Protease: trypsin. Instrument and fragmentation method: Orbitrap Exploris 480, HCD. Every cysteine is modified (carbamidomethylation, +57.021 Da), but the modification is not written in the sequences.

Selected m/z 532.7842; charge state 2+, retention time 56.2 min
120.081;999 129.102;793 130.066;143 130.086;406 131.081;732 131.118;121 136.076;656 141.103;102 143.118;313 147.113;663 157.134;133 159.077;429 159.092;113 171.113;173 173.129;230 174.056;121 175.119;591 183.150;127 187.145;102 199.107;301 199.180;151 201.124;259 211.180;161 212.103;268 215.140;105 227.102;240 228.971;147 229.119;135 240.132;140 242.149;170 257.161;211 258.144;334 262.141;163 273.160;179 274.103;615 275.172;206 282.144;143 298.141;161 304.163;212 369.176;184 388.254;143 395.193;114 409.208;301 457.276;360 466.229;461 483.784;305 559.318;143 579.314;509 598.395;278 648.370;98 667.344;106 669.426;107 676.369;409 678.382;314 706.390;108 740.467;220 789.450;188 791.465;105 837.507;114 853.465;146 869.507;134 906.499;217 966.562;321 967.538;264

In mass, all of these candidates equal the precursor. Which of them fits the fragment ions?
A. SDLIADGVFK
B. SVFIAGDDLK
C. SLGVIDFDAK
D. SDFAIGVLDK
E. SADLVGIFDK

E fits best. Matched ions (b and y): 1 for A, 1 for B, 4 for C, 2 for D and 9 for E.

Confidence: 0.99
Interpreted peaks: 120.081 -> F immonium; 129.102 -> y1-H2O; 131.081 -> a2; 147.113 -> y1; 274.103 -> b3; 579.314 -> y5; 159.077 -> b2; 130.086 -> y1-NH3; 678.382 -> y6; 409.208 -> y3; 906.499 -> y8; 369.176 -> b4-H2O; 262.141 -> y2; 791.465 -> y7